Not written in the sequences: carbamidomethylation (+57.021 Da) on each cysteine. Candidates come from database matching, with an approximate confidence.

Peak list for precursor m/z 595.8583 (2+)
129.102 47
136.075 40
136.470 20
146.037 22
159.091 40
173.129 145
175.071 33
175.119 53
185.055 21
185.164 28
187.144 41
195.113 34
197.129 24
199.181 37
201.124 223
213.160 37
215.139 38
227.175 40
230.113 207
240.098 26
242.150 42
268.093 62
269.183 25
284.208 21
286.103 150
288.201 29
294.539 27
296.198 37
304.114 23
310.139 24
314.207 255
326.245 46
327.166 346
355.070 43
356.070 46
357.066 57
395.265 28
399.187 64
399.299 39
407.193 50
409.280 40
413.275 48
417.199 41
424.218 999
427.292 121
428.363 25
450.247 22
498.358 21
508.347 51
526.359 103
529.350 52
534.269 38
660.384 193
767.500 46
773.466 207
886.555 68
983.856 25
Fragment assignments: 173.129 (a2); 185.164 (int. LV-28); 195.113 (int. PP); 199.181 (int. LL-28); 201.124 (b2); 213.160 (int. LV); 227.175 (int. LL); 230.113 (y2); 242.150 (int. LQ); 296.198 (b3-18); 310.139 (y3-17); 314.207 (b3); 326.245 (int. LLV); 327.166 (y3); 399.299 (a4); 407.193 (y4-17); 409.280 (b4-18); 424.218 (y4); 427.292 (b4); 508.347 (b5-18); 526.359 (b5); 767.500 (b7)
First choice: SLLLVLQPPPN - 99%
Modifications: none; Molecular formula: C56H95N13O15; Calculated mass: 1189.7071 Da; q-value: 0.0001; Residues the ladder does not order: S1-L2, L6-Q7, P10-N11

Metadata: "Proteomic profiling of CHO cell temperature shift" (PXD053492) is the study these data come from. Organism of origin: Cricetulus griseus. The enzyme used for digestion was trypsin. How were the spectra acquired? On Orbitrap Eclipse, using HCD.